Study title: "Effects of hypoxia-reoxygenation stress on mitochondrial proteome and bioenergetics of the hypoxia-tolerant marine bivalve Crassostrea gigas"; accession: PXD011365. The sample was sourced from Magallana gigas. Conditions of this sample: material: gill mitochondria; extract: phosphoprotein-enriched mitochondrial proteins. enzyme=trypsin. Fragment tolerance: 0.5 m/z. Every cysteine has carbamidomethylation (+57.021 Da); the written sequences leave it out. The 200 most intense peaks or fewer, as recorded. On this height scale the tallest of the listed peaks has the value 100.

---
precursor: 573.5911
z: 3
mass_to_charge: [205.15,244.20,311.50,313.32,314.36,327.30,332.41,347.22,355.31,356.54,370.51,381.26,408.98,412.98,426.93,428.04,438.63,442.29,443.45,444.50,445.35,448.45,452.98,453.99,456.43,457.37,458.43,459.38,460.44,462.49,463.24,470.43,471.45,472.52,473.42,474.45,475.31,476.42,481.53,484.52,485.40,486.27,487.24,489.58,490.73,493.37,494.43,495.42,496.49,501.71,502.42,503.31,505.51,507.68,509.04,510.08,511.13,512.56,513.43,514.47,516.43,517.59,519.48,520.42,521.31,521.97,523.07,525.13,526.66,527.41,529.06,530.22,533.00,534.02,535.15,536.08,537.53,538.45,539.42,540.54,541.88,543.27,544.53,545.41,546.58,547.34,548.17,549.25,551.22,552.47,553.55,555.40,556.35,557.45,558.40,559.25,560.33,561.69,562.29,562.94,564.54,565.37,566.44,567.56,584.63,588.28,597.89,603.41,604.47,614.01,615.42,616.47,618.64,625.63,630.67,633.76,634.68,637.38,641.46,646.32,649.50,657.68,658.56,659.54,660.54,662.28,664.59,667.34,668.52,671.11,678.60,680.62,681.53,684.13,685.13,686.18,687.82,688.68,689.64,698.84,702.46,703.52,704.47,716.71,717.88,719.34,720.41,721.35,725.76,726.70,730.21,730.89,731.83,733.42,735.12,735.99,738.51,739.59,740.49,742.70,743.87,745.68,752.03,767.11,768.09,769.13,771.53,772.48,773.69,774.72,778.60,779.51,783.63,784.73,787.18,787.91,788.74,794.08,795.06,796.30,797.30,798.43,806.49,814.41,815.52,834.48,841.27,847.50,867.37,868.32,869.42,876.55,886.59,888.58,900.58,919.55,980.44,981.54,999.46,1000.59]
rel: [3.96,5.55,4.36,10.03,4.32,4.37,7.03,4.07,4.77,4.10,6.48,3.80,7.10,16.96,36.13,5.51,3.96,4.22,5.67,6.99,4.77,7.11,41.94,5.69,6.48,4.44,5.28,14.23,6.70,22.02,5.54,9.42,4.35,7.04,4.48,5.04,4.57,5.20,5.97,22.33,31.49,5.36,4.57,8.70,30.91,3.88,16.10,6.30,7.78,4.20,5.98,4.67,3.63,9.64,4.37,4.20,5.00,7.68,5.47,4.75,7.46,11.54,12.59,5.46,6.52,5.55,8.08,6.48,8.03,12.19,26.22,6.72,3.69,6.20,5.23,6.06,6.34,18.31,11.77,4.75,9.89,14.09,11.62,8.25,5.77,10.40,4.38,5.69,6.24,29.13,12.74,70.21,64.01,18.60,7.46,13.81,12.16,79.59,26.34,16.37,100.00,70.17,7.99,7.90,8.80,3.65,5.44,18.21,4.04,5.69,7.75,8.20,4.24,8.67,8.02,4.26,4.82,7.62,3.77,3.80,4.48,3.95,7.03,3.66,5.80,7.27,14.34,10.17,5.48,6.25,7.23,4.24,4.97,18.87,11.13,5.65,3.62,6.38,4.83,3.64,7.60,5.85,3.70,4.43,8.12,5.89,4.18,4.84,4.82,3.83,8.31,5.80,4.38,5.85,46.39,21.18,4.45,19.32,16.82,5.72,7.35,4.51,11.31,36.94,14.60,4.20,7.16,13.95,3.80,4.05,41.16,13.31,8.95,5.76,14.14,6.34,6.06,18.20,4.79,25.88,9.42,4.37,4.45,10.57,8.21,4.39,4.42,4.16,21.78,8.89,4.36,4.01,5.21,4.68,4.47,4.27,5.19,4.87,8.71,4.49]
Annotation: y4 552.47, y5 +D 667.34, y6 +E 796.30, y7 +A 867.37, y9^2 +HL 559.25, y12^2 +THL 735.12, y13^2 +S 778.60, b6 739.59, b7^2 +L 426.93, b8^2 +A 462.49, b10^2 +ED 584.63, b11^2 +C 664.59, b12^2 +M 730.21, b13^2 +N 787.18, y4 M+1 553.55, y5 M+1 668.52, y6 M+1 797.30, y7 M+1 868.32
Match: YSTHLHLAEDCMNK
How sure: very strong, 99%
Not ruled out: none found
Elemental formula: C72H111N21O24S2
Theoretical neutral mass: 1717.7552 Da
Mass error: -2.2 ppm
Bond coverage: 11 of 13
Neutral mass: 1717.751 Da
Residues whose order the peaks leave open: T3-L5